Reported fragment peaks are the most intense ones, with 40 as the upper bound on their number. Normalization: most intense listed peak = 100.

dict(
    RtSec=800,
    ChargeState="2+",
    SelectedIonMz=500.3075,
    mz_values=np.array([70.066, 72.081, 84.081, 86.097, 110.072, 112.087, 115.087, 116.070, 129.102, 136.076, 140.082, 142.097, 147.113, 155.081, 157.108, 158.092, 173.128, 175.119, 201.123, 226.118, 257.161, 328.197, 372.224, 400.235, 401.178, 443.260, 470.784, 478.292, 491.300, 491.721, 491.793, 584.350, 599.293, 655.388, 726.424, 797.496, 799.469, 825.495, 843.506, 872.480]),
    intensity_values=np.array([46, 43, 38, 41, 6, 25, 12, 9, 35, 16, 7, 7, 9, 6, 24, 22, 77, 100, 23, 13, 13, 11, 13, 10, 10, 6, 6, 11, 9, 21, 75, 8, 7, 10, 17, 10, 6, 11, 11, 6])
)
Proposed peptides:
1. RGAVTVAAVR (99%)
PTMs: none; From protein: Bacterial extracellular solute-binding protein (VSAL_II0445, B6ER69); Organism: Aliivibrio salmonicida; Neutral mass: 998.600 Da
Fragment annotation: {"72.08": "Imm-V", "112.09": "Imm-R-NH3", "157.11": "y1-H2O", "158.09": "y1-NH3", "175.12": "y1", "257.16": "y2-NH3", "328.20": "b7 2+", "491.30": "precursor-H2O 2+", "491.79": "precursor-NH3 2+", "584.35": "b6", "655.39": "b7", "726.42": "b8", "797.50": "a9", "825.50": "b9", "843.51": "y9"}

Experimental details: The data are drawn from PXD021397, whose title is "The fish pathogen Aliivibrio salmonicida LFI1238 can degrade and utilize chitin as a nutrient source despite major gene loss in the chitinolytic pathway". Origin (species): Aliivibrio salmonicida LFI1238. The study tests whether the fish pathogen Aliivibrio salmonicida LFI1238 can degrade and use chitin despite gene decay in its chitinolytic pathway. Proteomics was done on cultures grown on beta-chitin as the sole carbon source, split into supernatant, cell pellet and substrate-bound fractions, to detect the chitinase and lytic polysaccharide monooxygenases. Sample conditions: strain: LFI1238; medium: minimal medium with 1% beta-chitin as sole carbon source; time: mid-exponential phase. The peptides come from proteins digested with trypsin. Peptides were fragmented with HCD and the spectra were recorded on Q Exactive.